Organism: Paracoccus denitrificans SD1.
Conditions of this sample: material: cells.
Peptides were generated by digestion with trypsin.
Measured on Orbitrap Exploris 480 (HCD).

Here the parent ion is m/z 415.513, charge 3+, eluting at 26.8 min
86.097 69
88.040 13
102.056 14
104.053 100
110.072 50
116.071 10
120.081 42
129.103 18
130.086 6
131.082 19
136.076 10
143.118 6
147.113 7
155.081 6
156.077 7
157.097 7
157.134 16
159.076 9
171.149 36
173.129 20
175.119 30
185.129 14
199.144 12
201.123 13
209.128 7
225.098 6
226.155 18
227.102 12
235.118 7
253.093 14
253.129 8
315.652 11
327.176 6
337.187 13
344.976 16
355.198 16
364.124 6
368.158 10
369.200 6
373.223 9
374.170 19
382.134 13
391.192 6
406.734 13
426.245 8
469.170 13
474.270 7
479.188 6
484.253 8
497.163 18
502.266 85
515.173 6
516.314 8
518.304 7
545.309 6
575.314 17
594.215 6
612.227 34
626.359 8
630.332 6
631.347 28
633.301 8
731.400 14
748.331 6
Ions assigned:
  116.071 y1 +P
  253.129 y2 +H
  368.158 y3 +D
  612.227 y5 +DE
  226.155 b2 +KP
  355.198 b3 +E
  502.266 b4 +F
  633.301 b5 +M
  748.331 b6 +D
  235.118 y2-H2O
  479.188 y4-H2O
  594.215 y5-H2O
  209.128 b2-NH3
  337.187 b3-H2O
  484.253 b4-H2O
  474.270 a4
  225.098 DH-CO internal
  227.102 PE internal
  253.093 DH internal
  364.124 EDH-H2O internal
  374.170 PEF internal
  382.134 EDH internal
  497.163 DEDH internal
  88.040 imm(D)
  102.056 imm(E)
  104.053 imm(M)
  110.072 imm(H)
  120.081 imm(F)
Peptide matches:
1) KPEFMDEDHP (0.99)
Molecular formula: C54H77N13O19S
Intensity explained: 53%
Bonds covered: 8 of 9
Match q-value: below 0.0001
Species: Paracoccus denitrificans
Neutral mass: 1243.517 Da
Order not shown by the fragments: K1-P2